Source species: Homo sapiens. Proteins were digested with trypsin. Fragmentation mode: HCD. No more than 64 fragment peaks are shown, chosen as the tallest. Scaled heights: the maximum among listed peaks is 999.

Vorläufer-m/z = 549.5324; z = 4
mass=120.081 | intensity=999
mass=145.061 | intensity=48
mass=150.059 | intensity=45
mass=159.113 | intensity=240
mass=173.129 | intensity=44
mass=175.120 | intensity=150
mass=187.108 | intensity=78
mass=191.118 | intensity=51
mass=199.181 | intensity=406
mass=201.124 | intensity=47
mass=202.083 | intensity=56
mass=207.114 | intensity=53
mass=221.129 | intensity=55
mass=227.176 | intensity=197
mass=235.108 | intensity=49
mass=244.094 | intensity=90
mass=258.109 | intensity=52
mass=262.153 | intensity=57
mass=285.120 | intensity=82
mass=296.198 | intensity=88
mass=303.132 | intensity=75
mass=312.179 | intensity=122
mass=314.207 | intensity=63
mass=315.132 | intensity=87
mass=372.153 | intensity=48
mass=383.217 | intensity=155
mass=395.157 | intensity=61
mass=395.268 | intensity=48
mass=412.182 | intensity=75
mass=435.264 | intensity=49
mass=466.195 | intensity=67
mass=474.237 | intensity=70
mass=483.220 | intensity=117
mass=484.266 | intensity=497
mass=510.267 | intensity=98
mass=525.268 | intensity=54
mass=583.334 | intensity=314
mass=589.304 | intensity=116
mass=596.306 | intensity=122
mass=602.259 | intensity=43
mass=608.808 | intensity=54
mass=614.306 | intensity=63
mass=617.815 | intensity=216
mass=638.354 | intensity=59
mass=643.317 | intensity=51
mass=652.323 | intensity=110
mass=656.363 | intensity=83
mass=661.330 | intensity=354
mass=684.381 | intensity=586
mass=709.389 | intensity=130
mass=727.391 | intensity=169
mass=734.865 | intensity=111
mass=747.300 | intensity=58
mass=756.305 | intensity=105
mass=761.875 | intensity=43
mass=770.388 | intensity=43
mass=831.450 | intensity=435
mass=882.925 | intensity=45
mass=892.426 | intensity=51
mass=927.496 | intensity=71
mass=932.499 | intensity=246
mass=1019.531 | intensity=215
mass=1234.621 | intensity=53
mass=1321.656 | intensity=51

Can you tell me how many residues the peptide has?
22 residues in total.

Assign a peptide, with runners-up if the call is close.
LLSVGGEAFSGGTSTFTVTAHR (confidence 0.99)

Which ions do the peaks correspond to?
120.081 = imm F, 145.061 = SG internal, 159.113 = SV-CO internal, 173.129 = LS-CO internal, 175.120 = y1, 187.108 = SV internal, 199.181 = a2, 201.124 = LS internal, 202.083 = SGG internal, 207.114 = FS-CO internal, 227.176 = b2, 235.108 = FS internal, 244.094 = GGE internal, 258.109 = GEA internal, 296.198 = b3-H2O, 303.132 = SGGT internal, 312.179 = y2, 314.207 = b3, 315.132 = GGEA internal, 383.217 = y3, 395.268 = b4-H2O, 484.266 = y4, 510.267 = y9²⁺, 583.334 = y5, 589.304 = y11²⁺, 608.808 = y12-H2O²⁺, 617.815 = y12²⁺, 638.354 = b7-H2O, 652.323 = y13-H2O²⁺, 656.363 = b7, 661.330 = y13²⁺, 684.381 = y6, 709.389 = b8-H2O, 734.865 = y14²⁺, 761.875 = y15-NH3²⁺, 770.388 = y15²⁺, 831.450 = y7, 882.925 = y18-H2O²⁺, 932.499 = y8, 1019.531 = y9, 1234.621 = y12, 1321.656 = y13